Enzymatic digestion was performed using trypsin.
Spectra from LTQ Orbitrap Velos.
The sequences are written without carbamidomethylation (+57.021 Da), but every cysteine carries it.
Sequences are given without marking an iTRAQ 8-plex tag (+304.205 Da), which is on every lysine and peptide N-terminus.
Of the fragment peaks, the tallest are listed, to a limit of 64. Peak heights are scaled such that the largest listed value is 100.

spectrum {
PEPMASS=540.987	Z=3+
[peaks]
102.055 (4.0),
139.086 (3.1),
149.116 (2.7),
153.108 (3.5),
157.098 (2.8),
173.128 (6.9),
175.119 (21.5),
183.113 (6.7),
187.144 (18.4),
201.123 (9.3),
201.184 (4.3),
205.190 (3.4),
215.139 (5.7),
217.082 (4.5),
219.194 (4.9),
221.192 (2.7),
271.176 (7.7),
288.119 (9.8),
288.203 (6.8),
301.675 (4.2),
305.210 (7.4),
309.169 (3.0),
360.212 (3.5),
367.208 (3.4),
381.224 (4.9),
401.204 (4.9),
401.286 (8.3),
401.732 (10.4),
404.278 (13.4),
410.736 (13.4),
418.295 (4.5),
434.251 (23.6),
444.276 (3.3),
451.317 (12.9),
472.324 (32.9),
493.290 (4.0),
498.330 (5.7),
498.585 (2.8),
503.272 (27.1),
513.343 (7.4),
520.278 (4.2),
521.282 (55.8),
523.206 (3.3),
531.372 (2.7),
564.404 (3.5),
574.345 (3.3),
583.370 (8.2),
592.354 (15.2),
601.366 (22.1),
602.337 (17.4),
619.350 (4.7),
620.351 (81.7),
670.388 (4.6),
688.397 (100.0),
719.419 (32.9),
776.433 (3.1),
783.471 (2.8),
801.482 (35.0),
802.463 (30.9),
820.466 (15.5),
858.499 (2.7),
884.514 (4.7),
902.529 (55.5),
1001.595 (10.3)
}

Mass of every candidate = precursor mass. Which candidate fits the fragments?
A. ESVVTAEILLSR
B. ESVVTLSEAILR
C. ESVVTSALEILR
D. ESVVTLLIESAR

Answer: B

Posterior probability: 0.99
Explained peaks:
immonium E: 102.055
internal VT-CO: 173.128
y1: 175.119
internal VT-H2O: 183.113
internal TL-CO: 187.144
internal VT: 201.123
internal TL: 215.139
internal SE: 217.082
y2-NH3: 271.176
internal SEA: 288.119
y2: 288.203
intact tag: 305.210
internal LSEA: 401.204
y3: 401.286
b1: 434.251
y4: 472.324
a2: 493.290
b2-H2O: 503.272
b2: 521.282
a3: 592.354
y5: 601.366
b3-H2O: 602.337
b3: 620.351
y6-H2O: 670.388
y6: 688.397
b4: 719.419
y7-H2O: 783.471
y7: 801.482
b5-H2O: 802.463
b5: 820.466
y8-H2O: 884.514
y8: 902.529
y9: 1001.595